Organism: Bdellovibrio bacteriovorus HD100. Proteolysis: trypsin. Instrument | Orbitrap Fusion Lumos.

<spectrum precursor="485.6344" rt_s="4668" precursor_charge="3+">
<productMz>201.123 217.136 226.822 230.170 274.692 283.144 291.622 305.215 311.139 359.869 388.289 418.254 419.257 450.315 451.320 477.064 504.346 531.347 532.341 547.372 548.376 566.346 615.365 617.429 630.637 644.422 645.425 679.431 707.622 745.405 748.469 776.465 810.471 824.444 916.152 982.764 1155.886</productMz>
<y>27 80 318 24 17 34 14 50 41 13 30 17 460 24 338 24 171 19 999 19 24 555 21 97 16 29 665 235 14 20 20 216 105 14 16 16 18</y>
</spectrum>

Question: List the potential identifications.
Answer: [TMTpro]-NLLMLDK[TMTpro] (prob. 99%)

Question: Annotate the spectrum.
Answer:
* 532.341 = b2
* 645.425 = b3
* 566.346 = y2
* 419.257 = b1
* 451.320 = y1
* 679.431 = y3
* 776.465 = b4
* 504.346 = a2
* 810.471 = y4
* 617.429 = a3
* 305.215 = cleaved tag
* 748.469 = a4